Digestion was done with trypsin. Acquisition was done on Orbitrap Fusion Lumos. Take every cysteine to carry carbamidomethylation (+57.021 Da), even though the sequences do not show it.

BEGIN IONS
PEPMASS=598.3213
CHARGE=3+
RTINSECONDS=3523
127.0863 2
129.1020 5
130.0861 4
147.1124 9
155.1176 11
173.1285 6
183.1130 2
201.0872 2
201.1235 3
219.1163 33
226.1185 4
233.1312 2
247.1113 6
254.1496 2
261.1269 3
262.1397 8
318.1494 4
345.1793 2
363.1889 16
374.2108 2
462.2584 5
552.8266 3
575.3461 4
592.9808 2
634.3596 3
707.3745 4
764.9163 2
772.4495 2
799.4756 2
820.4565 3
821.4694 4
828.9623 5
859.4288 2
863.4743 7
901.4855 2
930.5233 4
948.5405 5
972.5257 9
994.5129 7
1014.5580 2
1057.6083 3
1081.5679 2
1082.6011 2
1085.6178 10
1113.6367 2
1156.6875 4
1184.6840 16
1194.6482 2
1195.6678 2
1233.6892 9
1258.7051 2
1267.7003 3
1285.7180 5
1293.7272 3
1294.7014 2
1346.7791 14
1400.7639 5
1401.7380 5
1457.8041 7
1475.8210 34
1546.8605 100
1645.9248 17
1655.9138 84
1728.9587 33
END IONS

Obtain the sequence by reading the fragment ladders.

The precursor sits at m/z 598.3213 with charge 3+, so the neutral mass is 1791.942 Da.

y series read C-terminus first; origin at water plus a proton (19.018):
y1 147.1124: +128.0946 = K
y2 262.1397: +115.0273 = D
y3 363.1889: +101.0492 = T
y4 462.2584: +99.0695 = V
y5 575.3461: +113.0877 = L/I
y? 948.5405: +373.1944 = an unresolved gap
y? 1233.6892: +285.1487 = possibly E + R, or V + W
y? 1346.7791: +113.0899 = L/I
y? 1475.8210: +129.0419 = E
y? 1546.8605: +71.0395 = A
y? 1645.9248: +99.0643 = V
MH+ exceeds the last y ion by 147.02, corresponding to M(+15.99)

The b ions, taken from the N-terminus, build up from a proton (1.007):
b2 247.1113: +246.1040 = possibly M(+15.99) + V
b3 318.1494: +71.0381 = A

Together the steps give M[Oxidation]VAEL[285.1487 Da][373.1944 Da]LVTDK, with each open stretch written as its mass. L stands for leucine or isoleucine, which have the same mass.

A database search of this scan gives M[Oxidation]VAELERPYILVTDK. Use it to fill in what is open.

The gap of 285.1487 is ER, calculated 285.144.
The gap of 373.1944 is PYI, calculated 373.200.
The whole peptide comes to 1791.944 Da, against 1791.942 measured.

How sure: very high, 99%
What each peak is:
m/z 129.1020: y1-H2O+
m/z 130.0861: y1-NH3+
m/z 147.1124: y1+
m/z 173.1285: internal-VT-CO
m/z 183.1130: b2-CH4SO+
m/z 201.0872: internal-AE
m/z 201.1235: internal-VT
m/z 219.1163: a2+
m/z 233.1312: internal-PY-CO
m/z 247.1113: b2+
m/z 254.1496: b3-CH4SO+
m/z 261.1269: internal-PY
m/z 262.1397: y2+
m/z 318.1494: b3+
m/z 345.1793: y3-H2O+
m/z 363.1889: y3+
m/z 374.2108: internal-PYI
m/z 462.2584: y4+
m/z 552.8266: y9++
m/z 575.3461: y5+
m/z 707.3745: b12-NH3++
m/z 764.9163: y13-H2O++
m/z 930.5233: y8-H2O+
m/z 948.5405: y8+
m/z 1233.6892: y10+
m/z 1346.7791: y11+
m/z 1457.8041: y12-H2O+
m/z 1475.8210: y12+
m/z 1546.8605: y13+
m/z 1645.9248: y14+